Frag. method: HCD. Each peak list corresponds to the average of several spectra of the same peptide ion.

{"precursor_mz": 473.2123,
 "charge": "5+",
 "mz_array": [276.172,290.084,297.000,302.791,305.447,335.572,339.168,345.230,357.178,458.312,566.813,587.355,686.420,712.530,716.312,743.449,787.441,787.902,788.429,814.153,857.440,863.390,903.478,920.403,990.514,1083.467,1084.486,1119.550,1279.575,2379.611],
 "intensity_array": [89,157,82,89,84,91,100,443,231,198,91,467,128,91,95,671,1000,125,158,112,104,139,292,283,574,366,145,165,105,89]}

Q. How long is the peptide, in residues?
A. The peptide is 20 residues long.

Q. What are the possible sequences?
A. KVEDEDFGYC(+57.02)ESC(+57.02)GVEIGIR
Chance of being right: 0.99
Lower-ranked matches: -

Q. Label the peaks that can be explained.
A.
y(3)	345.230
y(4)	458.312
y(5)	587.355
y(6)	686.420
y(7)	743.449
y(8)	903.478
y(9)	990.514
y(10)	1119.550
y(11)	1279.575
b(6)	716.312
b(7)	863.390
b(8)	920.403
b(9)	1083.467
int. C(+57.02)E	290.084
b(9)+i	1084.486

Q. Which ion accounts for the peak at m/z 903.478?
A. m/z 903.478 is assigned as y(8), that is, the last 8 residues (CGVEIGIR), charge 1+.

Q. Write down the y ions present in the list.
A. y3, y4, y5, y6, y7, y8, y9, y10 and y11.

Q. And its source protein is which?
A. RNA polymerase-binding transcription factor DksA (dksA, P0ABS1), residues 105 to 124.